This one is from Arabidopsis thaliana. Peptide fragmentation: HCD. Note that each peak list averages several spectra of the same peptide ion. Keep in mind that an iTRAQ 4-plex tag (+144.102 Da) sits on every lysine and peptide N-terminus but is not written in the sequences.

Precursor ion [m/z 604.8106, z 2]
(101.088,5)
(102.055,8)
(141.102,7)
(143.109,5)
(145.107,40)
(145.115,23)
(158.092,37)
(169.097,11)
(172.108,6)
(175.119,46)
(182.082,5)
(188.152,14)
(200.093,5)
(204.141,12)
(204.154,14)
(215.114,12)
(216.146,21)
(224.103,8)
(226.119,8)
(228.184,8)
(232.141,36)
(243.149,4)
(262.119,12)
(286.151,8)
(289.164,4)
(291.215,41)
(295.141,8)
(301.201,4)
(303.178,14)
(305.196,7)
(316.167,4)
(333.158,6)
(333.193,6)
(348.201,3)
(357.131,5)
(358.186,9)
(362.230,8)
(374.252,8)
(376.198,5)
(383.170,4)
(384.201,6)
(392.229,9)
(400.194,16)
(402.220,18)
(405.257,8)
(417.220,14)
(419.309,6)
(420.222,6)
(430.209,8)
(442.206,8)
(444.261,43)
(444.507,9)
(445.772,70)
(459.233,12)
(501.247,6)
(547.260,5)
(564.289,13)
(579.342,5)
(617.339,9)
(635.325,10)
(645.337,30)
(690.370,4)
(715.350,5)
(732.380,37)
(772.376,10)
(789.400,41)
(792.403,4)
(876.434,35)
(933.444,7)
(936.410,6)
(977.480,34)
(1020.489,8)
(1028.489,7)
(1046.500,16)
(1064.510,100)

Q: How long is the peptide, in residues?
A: Its length is 11 residues.

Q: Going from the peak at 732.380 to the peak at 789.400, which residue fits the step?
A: The residue matching the gap of 57.020 is glycine (G), residue mass 57.021.

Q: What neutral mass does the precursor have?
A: With 1.00728 as the proton mass, (m/z − 1.00728) × 2 = 1207.607 Da.

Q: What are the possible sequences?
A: STSGPAFNAGR
Assignment confidence: high

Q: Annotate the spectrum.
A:
* 175.119 = y1+
* 303.178 = y3+
* 417.220 = y4+
* 564.289 = y5+
* 635.325 = y6+
* 732.380 = y7+
* 789.400 = y8+
* 876.434 = y9+
* 232.141 = b1+
* 333.193 = b2+
* 420.222 = b3+
* 645.337 = b6+
* 792.403 = b7+
* 977.480 = b9+
* 158.092 = y1-NH3+
* 215.114 = y2-NH3+
* 286.151 = y3-NH3+
* 400.194 = y4-NH3+
* 547.260 = y5-NH3+
* 715.350 = y7-NH3+
* 772.376 = y8-NH3+
* 430.209 = y9-NH3++
* 459.233 = b4-H2O+
* 305.196 = a2+
* 392.229 = a3+
* 617.339 = a6+
* 141.102 = int. PA-CO
* 169.097 = int. PA
* 226.119 = int. GPA
* 262.119 = int. FN
* 316.167 = int. PAF
* 333.158 = int. AFN
* 501.247 = int. PAFNA
* 145.107 = cleaved tag

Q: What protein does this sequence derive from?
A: Photosystem I P700 chlorophyll a apoprotein A2 (psaB, P56767), residues 480 to 490.

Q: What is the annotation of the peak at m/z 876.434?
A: That's y9+ at m/z 876.434, in other words the last 9 residues (SGPAFNAGR), charge 1+.

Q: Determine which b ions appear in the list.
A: b1, b2, b3, b6, b7 and b9.

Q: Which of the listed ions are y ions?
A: y1, y3, y4, y5, y6, y7, y8 and y9.